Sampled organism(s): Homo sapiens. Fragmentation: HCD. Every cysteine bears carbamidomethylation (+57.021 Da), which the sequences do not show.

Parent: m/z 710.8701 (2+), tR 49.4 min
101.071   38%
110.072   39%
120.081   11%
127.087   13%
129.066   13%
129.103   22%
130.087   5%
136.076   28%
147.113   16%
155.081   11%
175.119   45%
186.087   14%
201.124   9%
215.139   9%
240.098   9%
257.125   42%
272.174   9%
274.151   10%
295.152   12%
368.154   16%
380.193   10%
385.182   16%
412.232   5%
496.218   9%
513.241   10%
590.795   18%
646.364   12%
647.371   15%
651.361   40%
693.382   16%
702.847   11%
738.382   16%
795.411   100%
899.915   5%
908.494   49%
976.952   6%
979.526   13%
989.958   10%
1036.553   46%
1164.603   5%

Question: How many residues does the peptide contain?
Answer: 16 residues in total.

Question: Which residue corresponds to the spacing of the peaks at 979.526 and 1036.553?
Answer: It works out to 57.027, which fits glycine (G) (residue mass 57.021).

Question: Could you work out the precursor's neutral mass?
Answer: Mass (neutral) 1419.726 Da, computed as (m/z − 1.00728) × 2.

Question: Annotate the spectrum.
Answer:
101.071 → a2
127.087 → int(PG-CO)
129.066 → b2
155.081 → int(PG)
175.119 → y1
186.087 → int(GQ)
240.098 → b3-NH3
257.125 → b3
272.174 → y2
368.154 → b4-NH3
380.193 → int(PGPAG)
385.182 → b4
496.218 → b6-NH3
513.241 → b6
651.361 → y7
738.382 → y8
795.411 → y9
908.494 → y10
979.526 → y11
1036.553 → y12
1164.603 → y13

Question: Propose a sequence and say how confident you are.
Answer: AGQQGAIGSPGPAGPR
How sure: high